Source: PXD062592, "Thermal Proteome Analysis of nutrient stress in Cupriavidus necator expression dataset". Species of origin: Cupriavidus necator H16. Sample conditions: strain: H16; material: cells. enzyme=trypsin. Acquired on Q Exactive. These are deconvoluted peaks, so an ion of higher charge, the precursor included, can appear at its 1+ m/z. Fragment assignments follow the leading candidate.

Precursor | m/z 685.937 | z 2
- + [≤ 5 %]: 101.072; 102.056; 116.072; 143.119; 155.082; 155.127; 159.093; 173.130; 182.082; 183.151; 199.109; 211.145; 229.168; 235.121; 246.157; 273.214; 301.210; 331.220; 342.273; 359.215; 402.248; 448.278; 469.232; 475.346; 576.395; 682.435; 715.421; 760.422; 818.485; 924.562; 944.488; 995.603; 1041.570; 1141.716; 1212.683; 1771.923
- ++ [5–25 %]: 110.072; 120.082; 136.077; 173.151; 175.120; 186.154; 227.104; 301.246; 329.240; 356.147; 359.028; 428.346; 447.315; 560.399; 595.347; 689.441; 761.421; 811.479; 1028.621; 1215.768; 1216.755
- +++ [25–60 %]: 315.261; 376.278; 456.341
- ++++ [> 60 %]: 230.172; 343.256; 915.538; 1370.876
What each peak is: 376.278 y1+, 447.315 y2+, 560.399 y3+, 689.441 y4+, 818.485 y5+, 915.538 y6+, 1028.621 y7+, 343.256 b1+, 456.341 b2+, 682.435 b4+, 811.479 b5+, 924.562 b6+, 995.603 b7+, 315.261 a1+, 428.346 a2+, 1370.876 p+, 183.151 internal IP-CO, 199.109 internal PE-CO, 211.145 internal IP, 227.104 internal PE, 356.147 internal PEE, 469.232 internal IPEE, 102.056 imm. E, 230.172 intact tag
ID: (+229.16)-LIPEELAK(+229.16)
Confidence in the match: very high, 99%
Lower-ranked matches: none
Chemical formula: C58[13C]8H113N11[15N]2O17
Matched intensity: 75%
Bonds covered: 7 of 7
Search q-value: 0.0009
Taxon: Cupriavidus necator
Measured neutral mass: 1369.859 Da
Order not fixed by the main ion series: none